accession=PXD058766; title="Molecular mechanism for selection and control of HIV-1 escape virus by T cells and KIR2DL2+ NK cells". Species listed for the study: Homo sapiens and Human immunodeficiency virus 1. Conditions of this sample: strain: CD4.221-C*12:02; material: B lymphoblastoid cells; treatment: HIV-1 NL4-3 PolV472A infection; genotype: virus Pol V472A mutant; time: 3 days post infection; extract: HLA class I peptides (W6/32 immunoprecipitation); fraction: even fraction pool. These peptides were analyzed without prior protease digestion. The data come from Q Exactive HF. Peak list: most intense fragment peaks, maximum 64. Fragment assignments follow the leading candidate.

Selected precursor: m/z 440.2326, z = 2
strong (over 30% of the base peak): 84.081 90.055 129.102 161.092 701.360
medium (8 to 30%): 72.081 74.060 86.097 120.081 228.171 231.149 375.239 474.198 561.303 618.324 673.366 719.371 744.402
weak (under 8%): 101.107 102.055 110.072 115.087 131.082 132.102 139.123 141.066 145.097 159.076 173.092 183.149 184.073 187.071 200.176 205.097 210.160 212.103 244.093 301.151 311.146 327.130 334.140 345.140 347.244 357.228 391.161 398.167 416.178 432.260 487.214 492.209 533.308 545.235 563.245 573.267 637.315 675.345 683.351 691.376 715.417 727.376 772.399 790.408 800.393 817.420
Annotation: Imm-V 72.081; Imm-T 74.060; Imm-K-NH3 84.081; y1 90.055; a1 101.107; Imm-E 102.055; Imm-F 120.081; int(GT-CO) 131.082; int(GT-H2O) 141.066; int(TA-CO) 145.097; int(GT) 159.076; y2 161.092; int(TA) 173.092; int(GE) 187.071; a2 200.176; int(FG) 205.097; b2-H2O 210.160; b2 228.171; int(GEG) 244.093; y4-H2O 301.151; int(FGE) 334.140; int(GEGT) 345.140; a3 347.244; b3-H2O 357.228; b3 375.239; int(FGEG) 391.161; b4 432.260; y6-H2O 487.214; a5 533.308; b5 561.303; b6 618.324; a7 691.376; b7-H2O 701.360; b7 719.371; b8-H2O 772.399; b8 790.408
Proposed peptide: KVFGEGTAA
Certainty: 0.99
Chemical formula: C39H62N10O13 | Calculated mass: 878.4498 Da | Order taken from the database: K1-V2